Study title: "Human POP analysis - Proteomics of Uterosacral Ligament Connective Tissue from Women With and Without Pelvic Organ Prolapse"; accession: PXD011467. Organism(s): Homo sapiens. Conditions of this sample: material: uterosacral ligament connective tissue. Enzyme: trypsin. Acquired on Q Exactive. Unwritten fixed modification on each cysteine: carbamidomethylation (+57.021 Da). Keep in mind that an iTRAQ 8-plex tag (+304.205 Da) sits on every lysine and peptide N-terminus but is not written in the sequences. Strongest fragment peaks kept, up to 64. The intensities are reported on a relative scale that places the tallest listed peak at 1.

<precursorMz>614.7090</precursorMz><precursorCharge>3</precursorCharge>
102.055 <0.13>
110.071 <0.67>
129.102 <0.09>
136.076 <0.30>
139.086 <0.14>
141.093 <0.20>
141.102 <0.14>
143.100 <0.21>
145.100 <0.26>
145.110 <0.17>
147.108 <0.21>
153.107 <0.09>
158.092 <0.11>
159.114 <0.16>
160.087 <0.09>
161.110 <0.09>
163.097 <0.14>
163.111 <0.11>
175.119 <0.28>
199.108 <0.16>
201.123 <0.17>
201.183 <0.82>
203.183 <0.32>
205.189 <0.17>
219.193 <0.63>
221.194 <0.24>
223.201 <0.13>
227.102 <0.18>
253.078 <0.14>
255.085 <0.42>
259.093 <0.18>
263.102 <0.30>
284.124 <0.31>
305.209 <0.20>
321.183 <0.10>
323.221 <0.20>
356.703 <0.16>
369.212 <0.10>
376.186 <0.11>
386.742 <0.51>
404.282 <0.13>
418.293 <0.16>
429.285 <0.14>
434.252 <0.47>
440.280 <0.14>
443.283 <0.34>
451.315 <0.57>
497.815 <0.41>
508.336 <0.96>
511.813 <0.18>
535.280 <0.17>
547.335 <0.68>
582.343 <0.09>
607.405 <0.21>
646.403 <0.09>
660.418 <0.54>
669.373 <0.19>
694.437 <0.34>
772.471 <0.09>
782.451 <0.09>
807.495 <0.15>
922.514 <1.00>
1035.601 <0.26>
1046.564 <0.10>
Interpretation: EIIFDLLSVGK
Match probability: 0.99
Modifications: only the fixed ones; Molecular formula: C72[13C]14H144N18[15N]2O23; Theoretical neutral mass: 1841.1124 Da; Precursor mass error: -3.9 ppm; Matched intensity: 34%; Bonds covered: 10 of 10; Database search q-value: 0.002; Protein's organism: Homo sapiens; Neutral mass: 1841.105 Da
Matched peaks:
102.055 <0.13> imm E
110.071 <0.67> n/a
129.102 <0.09> n/a
136.076 <0.30> n/a
139.086 <0.14> n/a
141.093 <0.20> n/a
141.102 <0.14> n/a
143.100 <0.21> n/a
145.100 <0.26> n/a
145.110 <0.17> n/a
147.108 <0.21> n/a
153.107 <0.09> n/a
158.092 <0.11> n/a
159.114 <0.16> n/a
160.087 <0.09> n/a
161.110 <0.09> n/a
163.097 <0.14> n/a
163.111 <0.11> n/a
175.119 <0.28> n/a
199.108 <0.16> n/a
201.123 <0.17> n/a
201.183 <0.82> n/a
203.183 <0.32> n/a
205.189 <0.17> n/a
219.193 <0.63> n/a
221.194 <0.24> n/a
223.201 <0.13> n/a
227.102 <0.18> n/a
253.078 <0.14> n/a
255.085 <0.42> n/a
259.093 <0.18> n/a
263.102 <0.30> n/a
284.124 <0.31> n/a
305.209 <0.20> intact tag
321.183 <0.10> n/a
323.221 <0.20> n/a
356.703 <0.16> n/a
369.212 <0.10> n/a
376.186 <0.11> int(IFD)
386.742 <0.51> n/a
404.282 <0.13> n/a
418.293 <0.16> n/a
429.285 <0.14> n/a
434.252 <0.47> b1
440.280 <0.14> n/a
443.283 <0.34> n/a
451.315 <0.57> y1
497.815 <0.41> n/a
508.336 <0.96> y2
511.813 <0.18> n/a
535.280 <0.17> n/a
547.335 <0.68> b2
582.343 <0.09> n/a
607.405 <0.21> y3
646.403 <0.09> n/a
660.418 <0.54> b3
669.373 <0.19> n/a
694.437 <0.34> y4
772.471 <0.09> n/a
782.451 <0.09> n/a
807.495 <0.15> b4
922.514 <1.00> b5
1035.601 <0.26> b6
1046.564 <0.10> n/a